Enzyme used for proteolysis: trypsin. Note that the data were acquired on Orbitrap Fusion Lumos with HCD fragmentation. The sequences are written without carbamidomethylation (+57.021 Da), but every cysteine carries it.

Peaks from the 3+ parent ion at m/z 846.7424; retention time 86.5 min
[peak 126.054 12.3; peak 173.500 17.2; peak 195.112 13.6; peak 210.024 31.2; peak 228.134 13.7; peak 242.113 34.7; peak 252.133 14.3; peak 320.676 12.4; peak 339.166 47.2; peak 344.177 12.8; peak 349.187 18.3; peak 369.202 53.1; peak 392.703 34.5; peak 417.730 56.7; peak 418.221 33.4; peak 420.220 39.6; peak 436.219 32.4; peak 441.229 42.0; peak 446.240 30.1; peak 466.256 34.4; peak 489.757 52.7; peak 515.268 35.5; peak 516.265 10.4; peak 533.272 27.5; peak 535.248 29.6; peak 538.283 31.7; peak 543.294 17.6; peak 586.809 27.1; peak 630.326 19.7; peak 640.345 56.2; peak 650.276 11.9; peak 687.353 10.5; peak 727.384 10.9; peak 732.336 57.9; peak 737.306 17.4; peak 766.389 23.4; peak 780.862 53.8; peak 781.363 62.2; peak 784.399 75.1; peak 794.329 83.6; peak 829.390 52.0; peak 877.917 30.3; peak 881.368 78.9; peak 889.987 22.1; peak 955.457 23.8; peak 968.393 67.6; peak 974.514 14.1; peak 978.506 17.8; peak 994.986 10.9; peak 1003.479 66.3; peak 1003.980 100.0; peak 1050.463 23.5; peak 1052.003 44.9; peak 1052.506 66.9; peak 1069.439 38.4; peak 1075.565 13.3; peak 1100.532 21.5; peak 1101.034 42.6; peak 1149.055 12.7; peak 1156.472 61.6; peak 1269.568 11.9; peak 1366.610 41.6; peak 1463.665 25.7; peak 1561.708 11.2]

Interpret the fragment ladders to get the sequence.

The precursor m/z of 846.7424 at charge 3+ translates to a neutral mass of 2537.205 Da.

Stepping through the y ions from the C-terminus, beginning from water plus a proton (19.018):
y? 420.220: +401.202 = a stretch of undetermined residues
y? 535.248: +115.028 = D
y? 650.276: +115.028 = D
y? 737.306: +87.030 = S
y? 794.329: +57.023 = G
y? 881.368: +87.039 = S
y? 968.393: +87.025 = S
y? 1069.439: +101.046 = T
y? 1156.472: +87.033 = S
y? 1269.568: +113.096 = L/I
y? 1366.610: +97.042 = P
y? 1463.665: +97.055 = P
Step from the last y ion to MH+: 1074.55 = a stretch of undetermined residues

Stepping through the b ions from the N-terminus, beginning from a proton (1.007):
b? 242.113: +241.106 = a stretch of undetermined residues
b? 339.166: +97.053 = P
b? 436.219: +97.053 = P
b? 533.272: +97.053 = P
b? 630.326: +97.054 = P
b? 727.384: +97.058 = P
b? 784.399: +57.015 = G
b? 978.506: +194.107 = possibly P + P
b? 1075.565: +97.059 = P

The steps fix {241.106}PPPPPG{194.107}PPPLSTSSGSDD{401.202}, where a mass stands for residues that they leave open. Each L may be isoleucine.

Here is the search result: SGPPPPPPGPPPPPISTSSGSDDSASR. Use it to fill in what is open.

Gap 241.106 -> SGP (241.106)
Gap 194.107 -> PP (194.106)
Gap 401.202 -> SASR (401.202)
Its calculated mass is 2537.203 Da, and the precursor gives 2537.205.

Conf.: 99%
Ion assignments:
420.220: y4
535.248: y5
650.276: y6
737.306: y7
794.329: y8
881.368: y9
968.393: y10
1069.439: y11
1156.472: y12
1269.568: y13
1366.610: y14
1463.665: y15
732.336: y15 2+
780.862: y16 2+
829.390: y17 2+
877.917: y18 2+
1003.479: y21 2+
1052.003: y22 2+
1100.532: y23 2+
1149.055: y24 2+
242.113: b3
339.166: b4
436.219: b5
533.272: b6
630.326: b7
727.384: b8
784.399: b9
978.506: b11
1075.565: b12
766.389: b9-H2O
195.112: int PP
252.133: int GPP
349.187: int GPPP
446.240: int PPPPG
543.294: int PPPPPG
781.363: y16 2+ iso1
1003.980: y21 2+ iso1
1052.506: y22 2+ iso1
1101.034: y23 2+ iso1